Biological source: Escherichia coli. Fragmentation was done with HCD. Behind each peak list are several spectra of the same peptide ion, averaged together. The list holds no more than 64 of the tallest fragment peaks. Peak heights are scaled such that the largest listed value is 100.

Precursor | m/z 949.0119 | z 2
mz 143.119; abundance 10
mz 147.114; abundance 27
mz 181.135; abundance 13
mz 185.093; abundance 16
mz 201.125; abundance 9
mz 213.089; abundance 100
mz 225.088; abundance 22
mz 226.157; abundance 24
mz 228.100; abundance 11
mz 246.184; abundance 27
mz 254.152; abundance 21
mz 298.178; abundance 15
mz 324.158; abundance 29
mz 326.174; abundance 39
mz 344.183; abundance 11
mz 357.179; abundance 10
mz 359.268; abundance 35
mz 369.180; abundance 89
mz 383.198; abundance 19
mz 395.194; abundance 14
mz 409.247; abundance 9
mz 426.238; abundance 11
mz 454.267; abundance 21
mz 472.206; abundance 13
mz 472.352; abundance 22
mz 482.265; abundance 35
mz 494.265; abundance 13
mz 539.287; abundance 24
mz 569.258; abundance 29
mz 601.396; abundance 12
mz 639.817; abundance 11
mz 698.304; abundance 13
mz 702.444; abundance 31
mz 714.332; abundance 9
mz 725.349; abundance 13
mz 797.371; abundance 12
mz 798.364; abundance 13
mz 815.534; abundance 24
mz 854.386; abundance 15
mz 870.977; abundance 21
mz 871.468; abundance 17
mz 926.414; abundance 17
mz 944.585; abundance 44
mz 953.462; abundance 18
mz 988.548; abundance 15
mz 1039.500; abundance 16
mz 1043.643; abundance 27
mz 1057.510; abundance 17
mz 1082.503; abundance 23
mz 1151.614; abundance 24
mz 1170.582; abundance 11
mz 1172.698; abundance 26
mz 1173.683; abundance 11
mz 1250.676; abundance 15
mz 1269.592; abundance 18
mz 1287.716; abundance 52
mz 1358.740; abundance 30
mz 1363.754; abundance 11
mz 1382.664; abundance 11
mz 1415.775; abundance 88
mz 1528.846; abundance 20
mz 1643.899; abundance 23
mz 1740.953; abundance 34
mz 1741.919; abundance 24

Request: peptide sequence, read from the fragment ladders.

Converting the precursor at m/z 949.0119 (2+) to neutral mass gives 1896.009 Da.

y ladder, starting at 19.018 for water plus a proton, read from the C-terminus:
y1 147.114: +128.096 = K
y2 246.184: +99.070 = V
y3 359.268: +113.084 = L/I
y4 472.352: +113.084 = L/I
y5 601.396: +129.044 = E
y6 702.444: +101.048 = T
y7 815.534: +113.090 = L/I
y8 944.585: +129.051 = E
y9 1043.643: +99.058 = V
y10 1172.698: +129.055 = E
y11 1287.716: +115.018 = D
y12 1358.740: +71.024 = A
y13 1415.775: +57.035 = G
y14 1528.846: +113.071 = L/I
Whole peptide (MH+) minus the last y ion: 368.17 = a stretch that the mass alone does not identify

For the b series, read from the N-terminus and start from a proton (1.007):
b2 254.152: +253.145 = possibly P + R (order not shown)
b3 369.180: +115.028 = D
b4 482.265: +113.085 = L/I
b5 539.287: +57.022 = G
b 725.349: +186.062 = possibly W, or A + D, or E + G (order not shown)
b 854.386: +129.037 = E
b 953.462: +99.076 = V
b 1082.503: +129.041 = E

What the steps support is <253.145>DLGADEVELTELLVK; they leave the rest open. I and L are not distinguished.

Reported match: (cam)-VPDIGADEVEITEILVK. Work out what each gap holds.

Gap 253.145 -> (cam)-VP (253.143)
Whole peptide: calculated 1896.009 Da, measured 1896.009.

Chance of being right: 0.99
Explained peaks: 147.114 y1, 185.093 int(PD-CO), 213.089 int(PD), 226.157 a2, 246.184 y2, 254.152 b2, 326.174 int(PDI), 344.183 int(EIT), 357.179 int(DIGA), 359.268 y3, 369.180 b3, 383.198 int(PDIG), 454.267 a4, 472.352 y4, 482.265 b4, 539.287 b5, 569.258 int(PDIGAD), 601.396 y5, 702.444 y6, 725.349 b7, 815.534 y7, 854.386 b8, 870.977 y16++, 871.468 y16++ iso1, 944.585 y8, 953.462 b9, 1043.643 y9, 1082.503 b10, 1172.698 y10, 1173.683 y10 iso1, 1287.716 y11, 1358.740 y12, 1415.775 y13, 1528.846 y14, 1643.899 y15, 1740.953 y16